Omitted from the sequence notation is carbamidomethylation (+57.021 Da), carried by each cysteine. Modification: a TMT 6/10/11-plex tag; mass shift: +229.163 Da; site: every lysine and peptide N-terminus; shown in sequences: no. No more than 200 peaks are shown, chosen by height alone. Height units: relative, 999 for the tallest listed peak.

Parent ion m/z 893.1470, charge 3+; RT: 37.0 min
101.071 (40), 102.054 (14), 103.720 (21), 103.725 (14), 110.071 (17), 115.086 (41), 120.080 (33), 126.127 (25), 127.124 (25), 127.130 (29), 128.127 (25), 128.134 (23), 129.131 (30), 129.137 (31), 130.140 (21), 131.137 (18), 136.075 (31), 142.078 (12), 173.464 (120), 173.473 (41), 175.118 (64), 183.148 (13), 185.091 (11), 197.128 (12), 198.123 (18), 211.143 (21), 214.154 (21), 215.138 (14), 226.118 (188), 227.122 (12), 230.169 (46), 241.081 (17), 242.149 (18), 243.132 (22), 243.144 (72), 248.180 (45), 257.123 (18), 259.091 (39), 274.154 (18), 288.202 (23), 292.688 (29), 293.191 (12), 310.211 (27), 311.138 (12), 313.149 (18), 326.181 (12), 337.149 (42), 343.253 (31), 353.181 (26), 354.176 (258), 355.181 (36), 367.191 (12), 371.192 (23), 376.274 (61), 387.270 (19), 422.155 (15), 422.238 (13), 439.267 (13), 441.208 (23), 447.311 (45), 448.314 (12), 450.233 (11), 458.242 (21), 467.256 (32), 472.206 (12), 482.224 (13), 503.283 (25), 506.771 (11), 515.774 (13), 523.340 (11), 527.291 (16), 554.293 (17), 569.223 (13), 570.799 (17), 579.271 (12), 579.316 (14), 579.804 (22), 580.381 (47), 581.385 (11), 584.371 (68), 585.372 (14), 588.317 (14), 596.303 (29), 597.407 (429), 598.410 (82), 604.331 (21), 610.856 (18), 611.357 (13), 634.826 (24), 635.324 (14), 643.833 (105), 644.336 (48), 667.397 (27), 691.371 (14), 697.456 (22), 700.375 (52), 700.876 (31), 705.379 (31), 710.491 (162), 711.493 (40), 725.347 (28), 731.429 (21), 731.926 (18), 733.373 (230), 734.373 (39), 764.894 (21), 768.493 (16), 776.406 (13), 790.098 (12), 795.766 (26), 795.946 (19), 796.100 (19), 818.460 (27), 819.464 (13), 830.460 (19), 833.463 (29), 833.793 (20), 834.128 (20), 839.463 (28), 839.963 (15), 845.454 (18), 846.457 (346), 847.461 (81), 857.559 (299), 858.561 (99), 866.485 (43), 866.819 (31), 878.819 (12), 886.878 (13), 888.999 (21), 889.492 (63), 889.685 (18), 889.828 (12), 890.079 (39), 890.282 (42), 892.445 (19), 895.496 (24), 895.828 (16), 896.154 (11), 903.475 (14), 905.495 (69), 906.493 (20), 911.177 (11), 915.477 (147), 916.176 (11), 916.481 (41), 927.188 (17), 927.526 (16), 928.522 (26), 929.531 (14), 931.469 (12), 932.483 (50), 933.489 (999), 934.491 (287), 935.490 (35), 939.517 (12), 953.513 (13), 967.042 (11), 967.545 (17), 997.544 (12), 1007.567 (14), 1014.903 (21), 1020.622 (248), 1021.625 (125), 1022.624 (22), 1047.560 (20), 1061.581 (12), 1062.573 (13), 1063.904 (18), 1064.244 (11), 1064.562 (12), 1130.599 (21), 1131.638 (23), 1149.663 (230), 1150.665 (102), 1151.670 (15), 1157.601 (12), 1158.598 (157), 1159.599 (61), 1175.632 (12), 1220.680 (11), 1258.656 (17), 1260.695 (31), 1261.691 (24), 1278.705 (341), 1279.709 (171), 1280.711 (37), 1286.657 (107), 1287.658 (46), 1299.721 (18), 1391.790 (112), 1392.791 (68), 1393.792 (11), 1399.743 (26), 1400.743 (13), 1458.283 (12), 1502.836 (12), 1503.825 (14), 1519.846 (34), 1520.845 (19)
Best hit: ICTELSPQQIEEYFIPLVIR [90%]
Precursor error: -7.8 ppm; Explained intensity: 74%; Bond coverage: 17 of 19; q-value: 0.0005; Protein match: Phosphatase PP2A regulatory subunit A/Splicing factor 3B subunit 1-like HEAT repeat domain-containing protein (CTHT_0026380, G0S6I9); Protein positions: 115-134; Neutral mass: 2676.419 Da
Marked peaks: 175.118 y1, 288.202 y2, 387.270 y3, 597.407 y5, 710.491 y6, 857.559 y7, 1020.622 y8, 1149.663 y9, 1278.705 y10, 1391.790 y11, 1519.846 y12, 343.253 b1, 503.283 b2, 604.331 b3, 733.373 b4, 846.457 b5, 933.489 b6, 1158.598 b8, 1286.657 b9, 1399.743 b10, 580.381 y5-NH3, 1260.695 y10-H2O, 915.477 b6-H2O, 705.379 a4, 818.460 a5, 905.495 a6, 1130.599 a8, 1258.656 a9, 183.148 int. IP-CO, 185.091 int. SP, 198.123 int. PQ-CO, 211.143 int. IP, 214.154 int. QI-CO, 215.138 int. EL-CO, 226.118 int. PQ, 241.081 int. EE-H2O, 242.149 int. QI, 243.132 int. EL, 257.123 int. QQ, 259.091 int. EE, 310.211 int. PLV, 311.138 int. YF, 313.149 int. SPQ, 353.181 int. QIE-H2O, 354.176 int. PQQ, 371.192 int. QIE, 422.155 int. EEY, 441.208 int. SPQQ, 467.256 int. PQQI, 569.223 int. EEYF, 596.303 int. PQQIE, 725.347 int. PQQIEE, 101.071 immonium Q, 102.054 immonium E, 120.080 immonium F, 136.075 immonium Y, 230.169 tag ion, 126.127 reporter, 127.124 reporter, 127.130 reporter, 128.127 reporter, 128.134 reporter, 129.131 reporter, 129.137 reporter, 130.140 reporter, 131.137 reporter, 227.122 int. PQ M+1, 355.181 int. PQQ M+1, 581.385 y5-NH3 M+1, 598.410 y5 M+1, 711.493 y6 M+1, 734.373 b4 M+1, 819.464 a5 M+1, 847.461 b5 M+1, 858.561 y7 M+1, 906.493 a6 M+1, 916.481 b6-H2O M+1, 934.491 b6 M+1, 935.490 b6 M+2, 1021.625 y8 M+1, 1022.624 y8 M+2, 1150.665 y9 M+1, 1151.670 y9 M+2, 1159.599 b8 M+1, 1261.691 y10-H2O M+1, 1279.709 y10 M+1, 1280.711 y10 M+2, 1287.658 b9 M+1, 1392.791 y11 M+1, 1393.792 y11 M+2, 1400.743 b10 M+1, 1520.845 y12 M+1

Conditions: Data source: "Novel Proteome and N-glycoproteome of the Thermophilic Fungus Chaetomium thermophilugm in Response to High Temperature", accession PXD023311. The sample is from Thermochaetoides thermophila. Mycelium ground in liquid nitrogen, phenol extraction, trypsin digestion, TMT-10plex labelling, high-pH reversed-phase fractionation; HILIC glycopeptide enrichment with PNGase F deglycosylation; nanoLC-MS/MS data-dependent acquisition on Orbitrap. Peptides were generated by digestion with trypsin. For these measurements the instrument was Q Exactive Plus and fragmentation was done by HCD.